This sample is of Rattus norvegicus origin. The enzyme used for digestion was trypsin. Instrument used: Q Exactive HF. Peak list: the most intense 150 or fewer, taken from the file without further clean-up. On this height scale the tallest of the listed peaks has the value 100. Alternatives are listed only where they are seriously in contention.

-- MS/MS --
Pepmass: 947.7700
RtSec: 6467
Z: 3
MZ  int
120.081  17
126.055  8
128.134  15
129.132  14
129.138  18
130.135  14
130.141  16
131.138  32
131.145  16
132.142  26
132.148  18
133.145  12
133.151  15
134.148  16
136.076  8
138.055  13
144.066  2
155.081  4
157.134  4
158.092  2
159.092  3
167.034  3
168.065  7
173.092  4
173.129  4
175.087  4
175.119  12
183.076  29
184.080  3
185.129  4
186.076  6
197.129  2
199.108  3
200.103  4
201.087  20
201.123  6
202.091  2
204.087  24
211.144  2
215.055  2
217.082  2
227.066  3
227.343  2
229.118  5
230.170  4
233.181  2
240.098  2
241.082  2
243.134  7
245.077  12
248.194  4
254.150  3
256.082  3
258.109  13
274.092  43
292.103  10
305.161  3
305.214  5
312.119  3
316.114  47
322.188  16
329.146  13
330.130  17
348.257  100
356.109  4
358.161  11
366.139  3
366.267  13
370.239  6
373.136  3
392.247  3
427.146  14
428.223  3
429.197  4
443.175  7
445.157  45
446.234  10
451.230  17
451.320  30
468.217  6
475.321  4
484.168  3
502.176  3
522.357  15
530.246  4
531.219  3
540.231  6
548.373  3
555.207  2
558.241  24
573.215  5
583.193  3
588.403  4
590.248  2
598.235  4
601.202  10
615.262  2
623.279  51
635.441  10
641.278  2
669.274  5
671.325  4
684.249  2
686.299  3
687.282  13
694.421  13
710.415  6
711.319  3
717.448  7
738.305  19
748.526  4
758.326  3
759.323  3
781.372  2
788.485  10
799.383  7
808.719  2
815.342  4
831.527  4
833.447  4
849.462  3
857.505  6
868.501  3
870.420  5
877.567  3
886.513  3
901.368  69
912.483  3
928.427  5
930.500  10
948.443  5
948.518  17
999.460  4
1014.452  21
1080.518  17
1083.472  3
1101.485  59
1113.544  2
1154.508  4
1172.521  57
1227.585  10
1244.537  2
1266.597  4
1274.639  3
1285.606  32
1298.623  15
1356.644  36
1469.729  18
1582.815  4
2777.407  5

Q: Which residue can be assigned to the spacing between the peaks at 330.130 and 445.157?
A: The step is 115.027; aspartate (D) has residue mass 115.027 and matches it.

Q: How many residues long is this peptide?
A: Its length is 25 residues.

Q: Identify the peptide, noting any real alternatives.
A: [Acetyl]-SAEDLEAQEDELLALASIYDGDEFR
Probability correct: 98%

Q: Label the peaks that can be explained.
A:
120.081  Imm-F
128.134  tag reporter
129.132  tag reporter
129.138  tag reporter
130.135  tag reporter
130.141  tag reporter
131.138  tag reporter
131.145  tag reporter
132.142  tag reporter
132.148  tag reporter
133.145  tag reporter
133.151  tag reporter
134.148  tag reporter
136.076  Imm-Y
157.134  internal LA-CO
158.092  y1-NH3
173.092  a2
173.129  internal SI-CO
175.119  y1
183.076  b2-H2O
184.080  b2-H2O isotope
185.129  internal LA
200.103  internal AQ
201.087  b2
201.123  internal SI
202.091  b2 isotope
217.082  internal ED-CO
227.066  internal ED-H2O
229.118  internal DL
240.098  internal QE-H2O
243.134  internal LE
245.077  internal ED
258.109  internal QE
305.161  y2-NH3
312.119  b3-H2O
316.114  internal AED
322.188  y2
329.146  internal EAQ
330.130  b3
358.161  internal EDL
373.136  internal QED
427.146  b4-H2O
429.197  internal AEDL
445.157  b4
451.230  y3
502.176  internal QEDE
530.246  a5
540.231  b5-H2O
558.241  b5
623.279  y5
669.274  b6-H2O
687.282  b6
738.305  y6
758.326  b7
901.368  y7
1014.452  y8
1083.472  y9-H2O
1101.485  y9
1154.508  y10-H2O
1172.521  y10
1285.606  y11
1356.644  y12
1469.729  y13
1582.815  y14